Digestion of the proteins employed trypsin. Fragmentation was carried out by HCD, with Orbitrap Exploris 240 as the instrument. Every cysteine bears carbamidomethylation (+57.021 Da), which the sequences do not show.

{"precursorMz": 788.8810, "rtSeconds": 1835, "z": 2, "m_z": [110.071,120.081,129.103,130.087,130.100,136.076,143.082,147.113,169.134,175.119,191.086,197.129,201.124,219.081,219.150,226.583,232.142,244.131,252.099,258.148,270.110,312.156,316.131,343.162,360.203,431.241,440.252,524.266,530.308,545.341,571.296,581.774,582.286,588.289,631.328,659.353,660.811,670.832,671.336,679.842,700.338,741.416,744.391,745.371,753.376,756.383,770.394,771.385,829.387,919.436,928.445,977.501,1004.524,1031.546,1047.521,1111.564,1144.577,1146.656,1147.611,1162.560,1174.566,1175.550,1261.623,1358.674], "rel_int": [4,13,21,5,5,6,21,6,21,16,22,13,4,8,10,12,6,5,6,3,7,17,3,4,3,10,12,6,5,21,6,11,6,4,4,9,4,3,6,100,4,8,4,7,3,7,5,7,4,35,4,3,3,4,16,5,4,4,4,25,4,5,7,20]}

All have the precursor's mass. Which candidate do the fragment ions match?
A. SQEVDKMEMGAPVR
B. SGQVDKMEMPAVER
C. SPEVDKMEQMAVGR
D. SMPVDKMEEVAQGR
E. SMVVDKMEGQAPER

Best fit: D
Matches (b and y ions) = 2 for A, 2 for B, 3 for C, 17 for D and 5 for E.

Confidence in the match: secure, 99%
Annotated peaks: 679.842 -> y12++; 919.436 -> y8; 1162.560 -> y10; 191.086 -> a2; 169.134 -> int(PV-CO); 1358.674 -> y12; 312.156 -> int(PVD); 1047.521 -> y9; 175.119 -> y1; 197.129 -> int(PV); 440.252 -> int(PVDK); 581.774 -> y10++; 431.241 -> y4; 659.353 -> y6; 219.081 -> b2; 1261.623 -> y11; 745.371 -> y13++; 571.296 -> int(PVDKM); 671.336 -> y12-NH3++; 524.266 -> y9++; 232.142 -> y2; 244.131 -> int(DK); 770.394 -> y7-H2O; 530.308 -> y5; 700.338 -> int(PVDKME); 670.832 -> y12-H2O++; 360.203 -> y3; 316.131 -> b3